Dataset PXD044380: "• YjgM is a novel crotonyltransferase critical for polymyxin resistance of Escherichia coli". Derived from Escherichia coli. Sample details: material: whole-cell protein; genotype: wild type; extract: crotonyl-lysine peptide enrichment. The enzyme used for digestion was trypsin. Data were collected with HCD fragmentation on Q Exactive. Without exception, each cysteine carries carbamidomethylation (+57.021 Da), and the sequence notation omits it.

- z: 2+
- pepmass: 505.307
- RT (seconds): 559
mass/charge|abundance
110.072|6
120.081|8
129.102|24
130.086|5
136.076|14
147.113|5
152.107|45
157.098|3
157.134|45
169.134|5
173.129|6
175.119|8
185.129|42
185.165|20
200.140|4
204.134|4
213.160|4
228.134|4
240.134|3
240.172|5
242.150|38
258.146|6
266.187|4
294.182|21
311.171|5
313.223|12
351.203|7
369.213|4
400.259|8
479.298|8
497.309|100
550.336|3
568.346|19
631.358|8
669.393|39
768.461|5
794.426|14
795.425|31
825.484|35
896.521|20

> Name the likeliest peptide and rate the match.
IAGVTAPK(+68.03)GK
Assignment confidence: 90%

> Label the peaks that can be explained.
497.309: y4, 157.134: a2, 185.129: b2, 669.393: y6, 242.150: b3, 825.484: y8, 129.102: y1-H2O, 294.182: internal PK(+68.03), 896.521: y9, 568.346: y5, 479.298: y4-H2O, 400.259: y3, 351.203: internal PK(+68.03)G, 258.146: internal GVT, 147.113: y1, 130.086: y1-NH3, 768.461: y7, 266.187: internal PK(+68.03)-CO, 204.134: y2, 228.134: internal AGV, 369.213: internal VTAP, 157.098: internal GV, 240.134: internal GVT-H2O